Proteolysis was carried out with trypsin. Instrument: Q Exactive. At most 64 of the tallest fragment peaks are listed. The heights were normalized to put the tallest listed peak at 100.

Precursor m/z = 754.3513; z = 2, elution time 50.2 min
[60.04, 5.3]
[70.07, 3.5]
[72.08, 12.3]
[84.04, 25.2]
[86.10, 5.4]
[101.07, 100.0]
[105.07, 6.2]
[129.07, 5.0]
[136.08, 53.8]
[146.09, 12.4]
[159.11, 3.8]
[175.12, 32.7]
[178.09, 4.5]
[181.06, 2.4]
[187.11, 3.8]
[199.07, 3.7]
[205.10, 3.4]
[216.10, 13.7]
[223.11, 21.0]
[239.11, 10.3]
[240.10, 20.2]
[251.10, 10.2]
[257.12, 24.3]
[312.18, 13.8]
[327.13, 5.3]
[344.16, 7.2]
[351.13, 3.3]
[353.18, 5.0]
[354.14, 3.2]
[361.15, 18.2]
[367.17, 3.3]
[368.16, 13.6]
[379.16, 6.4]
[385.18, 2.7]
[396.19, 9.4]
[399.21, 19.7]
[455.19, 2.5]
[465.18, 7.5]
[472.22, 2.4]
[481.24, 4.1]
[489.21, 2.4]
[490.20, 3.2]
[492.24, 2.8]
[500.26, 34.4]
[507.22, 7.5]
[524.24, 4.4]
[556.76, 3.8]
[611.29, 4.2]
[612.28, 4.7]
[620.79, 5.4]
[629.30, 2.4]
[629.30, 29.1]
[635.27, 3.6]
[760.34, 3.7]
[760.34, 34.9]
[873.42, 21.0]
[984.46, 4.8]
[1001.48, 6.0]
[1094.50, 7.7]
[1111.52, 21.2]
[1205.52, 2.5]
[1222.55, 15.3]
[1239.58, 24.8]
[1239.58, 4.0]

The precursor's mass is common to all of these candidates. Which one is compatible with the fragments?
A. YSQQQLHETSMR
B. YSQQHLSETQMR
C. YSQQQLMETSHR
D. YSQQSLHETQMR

YSQQQLMETSHR, candidate C. Matched b and y fragment ions: 9 for A, 6 for B, 12 for C and 6 for D.

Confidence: 99%
Peaks accounted for: 60.04: S immonium | 84.04: E-H2O immonium | 86.10: L/I immonium | 101.07: Q immonium | 136.08: Y immonium | 175.12: y1 | 216.10: internal SQ | 223.11: a2 | 251.10: b2 | 257.12: internal QQ | 312.18: y2 | 344.16: internal SQQ | 361.15: b3-H2O | 379.16: b3 | 385.18: internal QQQ | 399.21: y3 | 455.19: internal ETSH | 472.22: internal SQQQ | 489.21: b4-H2O | 490.20: b4-NH3 | 492.24: y8-H2O++ | 500.26: y4 | 507.22: b4 | 556.76: y9-NH3++ | 611.29: y5-H2O | 620.79: y10-NH3++ | 629.30: y5 | 635.27: b5 | 760.34: y6 | 873.42: y7 | 984.46: y8-NH3 | 1001.48: y8 | 1239.58: y10-H2O